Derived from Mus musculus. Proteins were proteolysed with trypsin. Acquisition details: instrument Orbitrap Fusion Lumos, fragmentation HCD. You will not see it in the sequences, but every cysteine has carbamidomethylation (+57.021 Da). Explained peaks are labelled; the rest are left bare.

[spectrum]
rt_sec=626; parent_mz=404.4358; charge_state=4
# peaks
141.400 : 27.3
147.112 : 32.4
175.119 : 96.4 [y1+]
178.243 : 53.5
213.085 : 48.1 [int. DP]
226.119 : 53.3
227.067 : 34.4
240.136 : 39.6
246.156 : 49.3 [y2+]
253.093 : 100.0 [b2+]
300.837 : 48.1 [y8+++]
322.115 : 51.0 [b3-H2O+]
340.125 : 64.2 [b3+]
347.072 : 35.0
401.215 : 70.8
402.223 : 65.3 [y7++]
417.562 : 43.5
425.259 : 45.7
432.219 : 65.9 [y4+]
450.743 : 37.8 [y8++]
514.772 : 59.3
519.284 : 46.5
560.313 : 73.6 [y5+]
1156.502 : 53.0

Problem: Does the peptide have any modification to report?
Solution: No, there is none to report.

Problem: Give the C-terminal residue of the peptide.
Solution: Arginine, symbol R.

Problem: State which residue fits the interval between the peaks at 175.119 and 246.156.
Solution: With a residue mass of 71.037, alanine (A) matches the gap of 71.037.

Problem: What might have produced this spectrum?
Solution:
1. DHSMEDPDKKGEAR - very strong, 99%

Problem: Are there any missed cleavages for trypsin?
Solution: 2; cleavage was missed after K9 and K10.

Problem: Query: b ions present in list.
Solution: b2 and b3.

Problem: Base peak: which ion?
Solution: m/z 253.093 is labelled b2+, which refers to the first 2 residues (DH), charge 1+.